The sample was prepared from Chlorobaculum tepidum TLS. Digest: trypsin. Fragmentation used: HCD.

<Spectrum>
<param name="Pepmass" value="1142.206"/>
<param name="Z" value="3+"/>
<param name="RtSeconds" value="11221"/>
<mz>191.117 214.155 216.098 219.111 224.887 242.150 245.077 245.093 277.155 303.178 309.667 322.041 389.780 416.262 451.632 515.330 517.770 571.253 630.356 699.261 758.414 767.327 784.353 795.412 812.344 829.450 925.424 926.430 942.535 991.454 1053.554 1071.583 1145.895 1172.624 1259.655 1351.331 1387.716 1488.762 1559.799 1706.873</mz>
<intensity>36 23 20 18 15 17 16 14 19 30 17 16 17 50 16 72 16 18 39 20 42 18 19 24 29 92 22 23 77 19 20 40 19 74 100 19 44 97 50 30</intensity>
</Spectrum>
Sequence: GFSDEYLIMSSMAQSAFATQSTELAQDVLQR
Estimated probability: 99%
Mods: none
Calculated monoisotopic mass: 3423.5963 Da
Species: Chlorobaculum tepidum
Assigned peaks:
- AF-CO internal, 191.117
- LQ-CO internal, 214.155
- QS internal, 216.098
- AF internal, 219.111
- LQ internal, 242.150
- DE internal, 245.077
- YL internal, 277.155
- y2, 303.178
- y3, 416.262
- y4, 515.330
- y5, 630.356
- b6, 699.261
- y6, 758.414
- a7, 784.353
- b7, 812.344
- y7, 829.450
- b8, 925.424
- b8 iso1, 926.430
- y8, 942.535
- y9, 1071.583
- y10, 1172.624
- y11, 1259.655
- y12, 1387.716
- y13, 1488.762
- y14, 1559.799
- y15, 1706.873